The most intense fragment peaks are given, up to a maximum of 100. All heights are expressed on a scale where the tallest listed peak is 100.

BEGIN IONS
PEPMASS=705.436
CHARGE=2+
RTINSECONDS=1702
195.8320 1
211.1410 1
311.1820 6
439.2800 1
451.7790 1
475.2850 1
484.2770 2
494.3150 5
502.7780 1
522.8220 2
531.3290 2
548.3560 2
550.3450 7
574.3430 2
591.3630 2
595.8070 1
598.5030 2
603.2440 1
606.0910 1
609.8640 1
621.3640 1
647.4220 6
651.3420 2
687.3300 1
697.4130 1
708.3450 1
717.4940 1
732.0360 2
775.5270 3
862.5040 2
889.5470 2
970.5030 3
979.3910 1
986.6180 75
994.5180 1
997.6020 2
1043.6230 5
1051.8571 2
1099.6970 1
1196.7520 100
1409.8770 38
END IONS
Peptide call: [Carbamidomethyl]-GVPIPNKVIFIR
Probability: 70%
Other candidates: none of these 30%
Peak annotations: 548.36 y4; 647.42 y5 +V; 775.53 y6 +K; 889.55 y7 +N; 986.62 y8 +P; 1099.70 y9 +I; 550.35 y9²⁺; 1196.75 y10 +P; 862.50 b8; 531.33 y4-NH3; 609.86 b11-NH3²⁺

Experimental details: Source organism: Homo sapiens. Leaflet tissue homogenised in T-PER with protease inhibitors, acetone precipitation, urea, DTT/iodoacetamide, trypsin digestion, C18 ZipTip desalting; nanoUHPLC C18 (Bruker Fifteen column), timsTOF Pro DDA-PASEF, positive mode. The proteins were cleaved with trypsin.